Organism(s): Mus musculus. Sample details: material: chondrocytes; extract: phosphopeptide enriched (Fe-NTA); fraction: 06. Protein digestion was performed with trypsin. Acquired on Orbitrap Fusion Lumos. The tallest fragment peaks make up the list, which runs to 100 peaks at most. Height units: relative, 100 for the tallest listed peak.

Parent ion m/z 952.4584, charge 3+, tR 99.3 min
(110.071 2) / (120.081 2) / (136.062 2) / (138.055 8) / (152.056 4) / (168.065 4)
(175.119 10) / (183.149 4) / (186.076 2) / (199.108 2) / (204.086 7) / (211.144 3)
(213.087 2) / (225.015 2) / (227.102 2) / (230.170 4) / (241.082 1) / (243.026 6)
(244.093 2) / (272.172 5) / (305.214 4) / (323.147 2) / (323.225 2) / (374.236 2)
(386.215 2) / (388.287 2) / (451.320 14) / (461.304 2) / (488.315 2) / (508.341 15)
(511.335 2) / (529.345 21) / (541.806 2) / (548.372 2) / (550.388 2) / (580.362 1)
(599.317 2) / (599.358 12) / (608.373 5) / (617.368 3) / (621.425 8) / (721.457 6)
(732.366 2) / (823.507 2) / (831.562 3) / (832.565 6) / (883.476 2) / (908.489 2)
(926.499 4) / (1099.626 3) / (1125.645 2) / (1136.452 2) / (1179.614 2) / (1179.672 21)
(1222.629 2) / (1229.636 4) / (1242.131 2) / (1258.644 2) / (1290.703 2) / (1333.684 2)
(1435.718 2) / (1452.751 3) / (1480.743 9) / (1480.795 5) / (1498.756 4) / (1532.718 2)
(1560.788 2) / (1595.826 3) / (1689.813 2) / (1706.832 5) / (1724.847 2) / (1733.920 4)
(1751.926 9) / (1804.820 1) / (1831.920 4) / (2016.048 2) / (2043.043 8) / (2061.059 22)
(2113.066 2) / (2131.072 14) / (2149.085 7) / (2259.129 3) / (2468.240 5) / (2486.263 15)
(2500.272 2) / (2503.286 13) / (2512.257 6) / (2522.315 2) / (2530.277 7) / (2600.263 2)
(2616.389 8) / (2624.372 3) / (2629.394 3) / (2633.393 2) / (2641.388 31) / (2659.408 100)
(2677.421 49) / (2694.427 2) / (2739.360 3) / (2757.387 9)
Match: [TMTpro]-S[Phospho]RSPPDRDAT[Phospho]EPEPLVDQLIR
Estimated confidence: uncertain
Not ruled out: [TMTpro]-SRS[Phospho]PPDRDAT[Phospho]EPEPLVDQLIR [outside chance]; [TMTpro]-S[Phospho]RS[Phospho]PPDRDATEPEPLVDQLIR [outside chance]
The fragments leave the site open.
Species: Mus musculus
Peaks accounted for, taking the likeliest candidate: y1 (175.119), tag ion (305.214), y4-H2O (511.335), y4 (529.345), y9^2+ (541.806), b8-H3PO4^2+ (599.317), b3-H3PO4 (617.368), b6-H3PO4 (926.499), y10 (1179.672), y11-H2O (1290.703), y13 (1560.788), y15-H3PO4 (1733.920), b13-H3PO4 (1804.820), y15 (1831.920), y18-H3PO4 (2043.043)